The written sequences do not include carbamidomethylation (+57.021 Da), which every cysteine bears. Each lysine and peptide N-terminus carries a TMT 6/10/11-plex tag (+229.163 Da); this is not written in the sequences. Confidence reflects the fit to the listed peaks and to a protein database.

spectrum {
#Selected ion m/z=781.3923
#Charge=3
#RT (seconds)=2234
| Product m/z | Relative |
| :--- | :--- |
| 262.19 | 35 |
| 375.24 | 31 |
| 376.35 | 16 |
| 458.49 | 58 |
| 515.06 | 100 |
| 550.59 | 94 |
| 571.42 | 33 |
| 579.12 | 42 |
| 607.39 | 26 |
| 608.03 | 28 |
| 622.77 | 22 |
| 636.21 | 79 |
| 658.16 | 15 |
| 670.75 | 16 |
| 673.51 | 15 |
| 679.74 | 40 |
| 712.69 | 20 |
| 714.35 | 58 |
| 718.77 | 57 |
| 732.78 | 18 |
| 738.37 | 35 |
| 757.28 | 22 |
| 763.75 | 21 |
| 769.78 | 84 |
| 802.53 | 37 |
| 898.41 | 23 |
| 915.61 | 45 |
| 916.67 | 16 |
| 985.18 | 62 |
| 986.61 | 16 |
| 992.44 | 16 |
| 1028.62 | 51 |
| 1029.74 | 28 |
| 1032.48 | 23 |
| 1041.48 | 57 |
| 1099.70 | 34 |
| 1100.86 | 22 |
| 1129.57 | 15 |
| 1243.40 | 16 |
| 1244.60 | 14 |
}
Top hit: SGSIVELIAGGGSSCS[Phospho]PVLSR (very likely, 90%)
Modified residues: phosphorylation on S16; Elemental formula: C92[13C]4H166N26[15N]O36PS; Precursor mass error: -0.0 ppm; Cleavages seen: 15 of 20; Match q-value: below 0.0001; From protein: Huntingtin (HTT, P42858); Residues: 417-437; Taxon: Homo sapiens; Precursor neutral mass: 2341.155 Da; Residues whose order the peaks leave open: S1-G2, S3-V5, P17-V18, S20-R21
Fragment assignments: 262.19 (y2) | 375.24 (y3) | 571.42 (y5) | 738.37 (y6) | 898.41 (y7) | 1129.57 (y10) | 1243.40 (y12) | 658.16 (y13++) | 714.35 (y14++) | 985.18 (y19++) | 673.51 (b5) | 802.53 (b6) | 915.61 (b7) | 458.49 (b7++) | 1028.62 (b8) | 1099.70 (b9) | 579.12 (b10++) | 607.39 (b11++) | 636.21 (b12++) | 679.74 (b13++) | 1041.48 (b19++) | 992.44 (b19-H3PO4++) | 916.67 (b7 M+1) | 1029.74 (b8 M+1) | 1100.86 (b9 M+1) | 1244.60 (y12 M+1)

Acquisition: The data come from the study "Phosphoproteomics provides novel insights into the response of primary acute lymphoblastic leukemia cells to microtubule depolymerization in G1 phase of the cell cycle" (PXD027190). Species sampled: Homo sapiens. Protein digestion was performed with trypsin. The instrument in this experiment was Orbitrap Fusion Lumos. Fragment masses are of low resolution, good to about 0.5 m/z.